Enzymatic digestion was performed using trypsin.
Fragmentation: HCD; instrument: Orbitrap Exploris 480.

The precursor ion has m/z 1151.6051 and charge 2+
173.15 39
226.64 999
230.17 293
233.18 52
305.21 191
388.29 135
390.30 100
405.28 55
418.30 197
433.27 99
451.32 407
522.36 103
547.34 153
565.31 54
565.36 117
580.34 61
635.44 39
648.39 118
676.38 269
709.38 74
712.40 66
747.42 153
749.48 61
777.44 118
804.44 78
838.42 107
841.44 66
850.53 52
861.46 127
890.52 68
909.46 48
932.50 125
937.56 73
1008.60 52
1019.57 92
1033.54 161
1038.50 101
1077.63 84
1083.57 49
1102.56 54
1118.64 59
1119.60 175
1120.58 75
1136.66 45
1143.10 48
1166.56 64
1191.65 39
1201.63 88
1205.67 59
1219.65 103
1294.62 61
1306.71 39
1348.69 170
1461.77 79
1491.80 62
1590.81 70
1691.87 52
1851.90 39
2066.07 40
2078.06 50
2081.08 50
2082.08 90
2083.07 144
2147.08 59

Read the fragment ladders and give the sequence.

At charge 2+, a precursor m/z of 1151.6051 gives a neutral mass of 2301.196 Da.

The y series is read from the C-terminus and starts from water plus a proton (19.018):
y1 451.32: +432.30 = K(+304.21)
y2 522.36: +71.04 = A
y3 635.44: +113.08 = L/I
y4 749.48: +114.04 = N
y5 850.53: +101.05 = T
y6 937.56: +87.03 = S
y7 1008.60: +71.04 = A
y8 1136.66: +128.06 = Q
Mass difference, last y ion to MH+: 1165.54 = an unassigned stretch

b series, N-terminal residue first, counted from a proton (1.007):
b1 433.27: +432.26 = Q with the terminal +304.21
b2 580.34: +147.07 = F
b3 709.38: +129.04 = E
b4 838.42: +129.04 = E
b5 909.46: +71.04 = A
b6 1038.50: +129.04 = E
b7 1166.56: +128.06 = Q
b8 1294.62: +128.06 = Q
b ion 1851.90: +557.28 = an unassigned stretch
Between the last b ion and the whole peptide (MH+ - H2O): 432.29 = K(+304.21)

Peptide match [TMTpro]-QFEEAEQQASTNLAK[TMTpro]; calc. mass 2301.210 Da. The masses do not tell L from I, so that choice is not read from the ladders.

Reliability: 0.99
Matched peaks:
ion	m/z
intact tag	305.21
a1	405.28
b1	433.27
y1	451.32
y2	522.36
b2	580.34
y3	635.44
b3	709.38
y4	749.48
b4	838.42
y5	850.53
b5	909.46
y6	937.56
y7	1008.60
b6	1038.50
y8-H2O	1118.64
y8	1136.66
parent-NH3++	1143.10
b7	1166.56
b8	1294.62
b14	1851.90